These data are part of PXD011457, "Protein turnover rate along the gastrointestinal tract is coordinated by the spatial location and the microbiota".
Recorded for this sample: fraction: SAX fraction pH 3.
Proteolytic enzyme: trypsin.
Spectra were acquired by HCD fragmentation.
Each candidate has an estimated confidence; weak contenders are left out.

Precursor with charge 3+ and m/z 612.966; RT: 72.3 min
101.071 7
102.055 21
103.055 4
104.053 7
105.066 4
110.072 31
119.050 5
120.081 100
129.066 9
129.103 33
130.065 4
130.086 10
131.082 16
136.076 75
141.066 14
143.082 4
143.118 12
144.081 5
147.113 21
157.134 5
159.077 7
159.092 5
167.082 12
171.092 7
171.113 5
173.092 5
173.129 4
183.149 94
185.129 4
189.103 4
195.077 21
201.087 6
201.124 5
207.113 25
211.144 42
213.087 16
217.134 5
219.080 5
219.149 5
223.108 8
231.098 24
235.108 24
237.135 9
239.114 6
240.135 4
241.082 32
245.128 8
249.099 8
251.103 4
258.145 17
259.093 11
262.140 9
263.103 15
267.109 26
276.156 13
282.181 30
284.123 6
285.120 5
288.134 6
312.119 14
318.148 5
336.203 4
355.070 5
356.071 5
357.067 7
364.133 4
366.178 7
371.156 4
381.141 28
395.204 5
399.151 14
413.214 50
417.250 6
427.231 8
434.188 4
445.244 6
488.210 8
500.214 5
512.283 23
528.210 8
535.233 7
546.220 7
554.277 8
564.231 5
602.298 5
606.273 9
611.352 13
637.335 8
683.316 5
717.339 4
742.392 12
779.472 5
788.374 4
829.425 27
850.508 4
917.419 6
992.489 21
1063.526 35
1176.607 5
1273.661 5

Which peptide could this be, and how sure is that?
EEASFPIAYSMVVHEK, very high, 99%

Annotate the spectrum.
102.055: a1 | 104.053: imm(M) | 110.072: imm(H) | 120.081: imm(F) | 129.103: y1-H2O | 130.086: y1-NH3 | 131.082: AS-CO internal | 136.076: imm(Y) | 141.066: AS-H2O internal | 147.113: y1 | 157.134: IA-CO internal | 159.077: AS internal | 173.092: EA-CO internal | 183.149: PI-CO internal | 185.129: IA internal | 201.087: EA internal | 207.113: y3^2 | 211.144: PI internal | 217.134: FP-CO internal | 219.080: SM internal | 223.108: YS-CO internal | 231.098: a2 | 235.108: SF internal | 237.135: VH internal | 239.114: HE-CO internal | 241.082: b2-H2O | 245.128: FP internal | 249.099: HE-H2O internal | 251.103: YS internal | 258.145: y2-H2O | 259.093: b2 | 267.109: HE internal | 276.156: y2 | 282.181: PIA internal | 312.119: b3-H2O | 318.148: SMV internal | 336.203: VVH internal | 366.178: VHE internal | 395.204: y3-H2O | 399.151: b4-H2O | 413.214: y3 | 445.244: SFPI internal | 512.283: y4 | 546.220: b5-H2O | 564.231: b5 | 611.352: y5 | 637.335: y11^2 | 742.392: y6 | 829.425: y7 | 992.489: y8 | 1063.526: y9 | 1176.607: y10 | 1273.661: y11